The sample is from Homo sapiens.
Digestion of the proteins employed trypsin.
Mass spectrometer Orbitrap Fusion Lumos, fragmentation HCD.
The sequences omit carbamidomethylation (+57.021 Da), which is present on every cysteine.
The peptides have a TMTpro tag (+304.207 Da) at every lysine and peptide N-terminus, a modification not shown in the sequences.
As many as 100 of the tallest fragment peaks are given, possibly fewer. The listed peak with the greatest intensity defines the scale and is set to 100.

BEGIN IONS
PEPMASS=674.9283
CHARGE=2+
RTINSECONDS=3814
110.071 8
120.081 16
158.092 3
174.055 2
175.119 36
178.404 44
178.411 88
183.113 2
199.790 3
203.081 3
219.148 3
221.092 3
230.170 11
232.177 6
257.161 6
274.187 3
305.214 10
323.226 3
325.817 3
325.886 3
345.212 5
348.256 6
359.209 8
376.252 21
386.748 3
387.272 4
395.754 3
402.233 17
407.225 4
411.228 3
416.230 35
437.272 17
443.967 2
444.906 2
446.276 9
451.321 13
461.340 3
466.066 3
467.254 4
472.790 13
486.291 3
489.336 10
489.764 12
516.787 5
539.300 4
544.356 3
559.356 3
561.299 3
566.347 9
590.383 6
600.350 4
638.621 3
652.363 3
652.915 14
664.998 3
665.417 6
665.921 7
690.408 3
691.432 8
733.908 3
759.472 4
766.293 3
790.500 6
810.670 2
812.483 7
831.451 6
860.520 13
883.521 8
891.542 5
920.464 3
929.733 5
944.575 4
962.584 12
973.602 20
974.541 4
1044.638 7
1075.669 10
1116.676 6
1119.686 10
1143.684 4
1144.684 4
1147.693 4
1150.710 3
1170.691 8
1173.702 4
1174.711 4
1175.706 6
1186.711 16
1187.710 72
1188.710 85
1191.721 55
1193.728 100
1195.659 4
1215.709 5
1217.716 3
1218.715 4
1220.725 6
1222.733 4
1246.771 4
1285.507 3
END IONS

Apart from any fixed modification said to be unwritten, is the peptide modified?
No modifications to list.

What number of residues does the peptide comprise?
A total of 10 residues.

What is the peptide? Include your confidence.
{"ALTTVTALVR": "99%"}

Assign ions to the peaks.
158.092 [y1-NH3], 175.119 [y1], 257.161 [y2-NH3], 274.187 [y2], 305.214 [tag ion], 348.256 [a1], 376.252 [b1], 387.272 [y3], 461.340 [a2], 489.336 [b2], 559.356 [y5], 590.383 [b3], 665.921 [precursor-H2O++], 691.432 [b4], 759.472 [y7], 790.500 [b5], 860.520 [y8], 891.542 [b6], 944.575 [b7-H2O], 962.584 [b7], 973.602 [y9], 1075.669 [b8]

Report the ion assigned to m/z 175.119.
The ion y1 accounts for m/z 175.119: the last residue (R), charge 1+.

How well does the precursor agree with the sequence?
Using the theoretical m/z of 674.9278, one obtains an error of +0.7 ppm.

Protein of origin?
Sphingomyelin phosphodiesterase (SMPD1, P17405), residues 297 to 306.

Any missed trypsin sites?
No missed sites.